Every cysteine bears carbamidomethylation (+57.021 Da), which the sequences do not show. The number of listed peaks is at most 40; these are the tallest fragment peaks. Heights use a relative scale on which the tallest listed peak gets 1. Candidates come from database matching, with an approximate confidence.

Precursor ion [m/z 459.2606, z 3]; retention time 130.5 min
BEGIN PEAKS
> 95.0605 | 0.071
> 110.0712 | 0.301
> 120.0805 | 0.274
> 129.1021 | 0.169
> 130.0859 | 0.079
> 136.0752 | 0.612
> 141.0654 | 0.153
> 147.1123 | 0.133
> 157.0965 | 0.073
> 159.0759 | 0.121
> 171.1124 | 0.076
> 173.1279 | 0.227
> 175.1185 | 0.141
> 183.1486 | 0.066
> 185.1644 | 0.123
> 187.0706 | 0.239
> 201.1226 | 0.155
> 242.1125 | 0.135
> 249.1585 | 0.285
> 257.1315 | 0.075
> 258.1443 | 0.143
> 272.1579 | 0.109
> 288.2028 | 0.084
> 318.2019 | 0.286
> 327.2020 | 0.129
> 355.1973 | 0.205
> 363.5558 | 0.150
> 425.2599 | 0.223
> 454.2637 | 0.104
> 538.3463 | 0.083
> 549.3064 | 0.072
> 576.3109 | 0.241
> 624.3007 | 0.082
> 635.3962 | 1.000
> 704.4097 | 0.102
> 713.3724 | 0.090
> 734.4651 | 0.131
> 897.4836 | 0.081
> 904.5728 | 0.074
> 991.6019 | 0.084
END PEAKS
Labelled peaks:
mz,ion
110.0712,imm H
159.0759,a2+
171.1124,int. GL
175.1185,y1+
187.0706,b2+
242.1125,int. PSG
258.1443,int. SGL
288.2028,y2+
318.2019,y5++
355.1973,int. PSGL
363.5558,y10+++
425.2599,y3+
454.2637,int. PSGLV
538.3463,y4+
624.3007,b7-H2O+
635.3962,y5+
734.4651,y6+
904.5728,y8+
991.6019,y9+
Best hit: ADTPSGLVPLHLR
Posterior probability: 0.99
Calculated monoisotopic mass: 1374.7619 Da
Protein match: SWI/SNF complex subunit SMARCC1 (SMARCC1, Q92922)
Species: Homo sapiens
Order not shown by the fragments: A1-D2, G6-L7

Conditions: Source organism: Homo sapiens. Sample conditions: strain: K562; treatment: none (nuclear proteome); extract: nuclear extract, FASP digest; method: label-free, UPS2 spike-in. The data were collected using HCD fragmentation.